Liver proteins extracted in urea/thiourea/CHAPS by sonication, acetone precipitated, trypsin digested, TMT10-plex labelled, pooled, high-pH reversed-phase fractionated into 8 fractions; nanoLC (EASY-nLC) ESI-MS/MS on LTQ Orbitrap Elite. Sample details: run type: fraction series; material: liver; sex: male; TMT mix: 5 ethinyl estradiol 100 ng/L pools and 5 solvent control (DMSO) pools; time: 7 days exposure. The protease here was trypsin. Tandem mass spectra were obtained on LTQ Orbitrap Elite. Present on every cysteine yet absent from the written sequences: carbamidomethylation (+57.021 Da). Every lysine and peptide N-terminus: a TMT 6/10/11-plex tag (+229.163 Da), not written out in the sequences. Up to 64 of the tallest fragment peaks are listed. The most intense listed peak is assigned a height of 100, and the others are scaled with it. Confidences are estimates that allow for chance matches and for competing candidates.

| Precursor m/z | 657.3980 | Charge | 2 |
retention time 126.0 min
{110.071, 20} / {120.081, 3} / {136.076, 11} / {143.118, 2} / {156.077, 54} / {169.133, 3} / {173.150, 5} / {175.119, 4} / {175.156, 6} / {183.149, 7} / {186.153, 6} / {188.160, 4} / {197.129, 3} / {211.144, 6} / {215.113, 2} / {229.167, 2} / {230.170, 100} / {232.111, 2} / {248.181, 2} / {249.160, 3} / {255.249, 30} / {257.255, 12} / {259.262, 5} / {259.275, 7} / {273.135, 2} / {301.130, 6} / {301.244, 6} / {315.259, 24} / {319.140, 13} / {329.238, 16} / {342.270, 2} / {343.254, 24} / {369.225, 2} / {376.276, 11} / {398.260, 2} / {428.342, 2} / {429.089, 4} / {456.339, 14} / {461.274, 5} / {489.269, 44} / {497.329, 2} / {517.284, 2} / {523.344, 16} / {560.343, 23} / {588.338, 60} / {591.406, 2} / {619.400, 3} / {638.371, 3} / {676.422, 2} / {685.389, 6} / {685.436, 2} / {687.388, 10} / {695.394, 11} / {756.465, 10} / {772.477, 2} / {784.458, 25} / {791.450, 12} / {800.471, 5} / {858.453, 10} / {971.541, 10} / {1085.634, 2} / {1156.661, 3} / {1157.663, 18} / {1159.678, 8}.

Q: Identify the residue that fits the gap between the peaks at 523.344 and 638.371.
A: They sit 115.027 apart, and that matches aspartate (D) (residue mass 115.027).

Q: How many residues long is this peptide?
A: The peptide has 7 residues.

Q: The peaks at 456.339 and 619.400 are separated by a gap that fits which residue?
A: The gap equals 163.061 and corresponds to tyrosine (Y), which has a residue mass of 163.063.

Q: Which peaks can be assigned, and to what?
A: 120.081 [imm F] | 136.076 [imm Y] | 230.170 [tag ion] | 315.259 [a1] | 343.254 [b1] | 376.276 [y1] | 428.342 [a2] | 456.339 [b2] | 523.344 [y2] | 591.406 [a3] | 619.400 [b3] | 638.371 [y3] | 676.422 [b4] | 695.394 [y4] | 791.450 [b5] | 858.453 [y5] | 971.541 [y6]

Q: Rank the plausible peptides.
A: ILYGDFK 0.98

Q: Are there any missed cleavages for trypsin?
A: None present.

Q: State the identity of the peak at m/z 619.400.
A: The peak at m/z 619.400 is assigned to b3, which represents the first 3 residues (ILY), charge 1+.

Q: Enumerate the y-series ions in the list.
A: y1, y2, y3, y4, y5 and y6.

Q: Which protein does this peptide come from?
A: Myosin heavy chain, fast skeletal muscle-like (A0A3Q2D0I9), residues 714 to 720 (other genes whose proteins hold it: 5).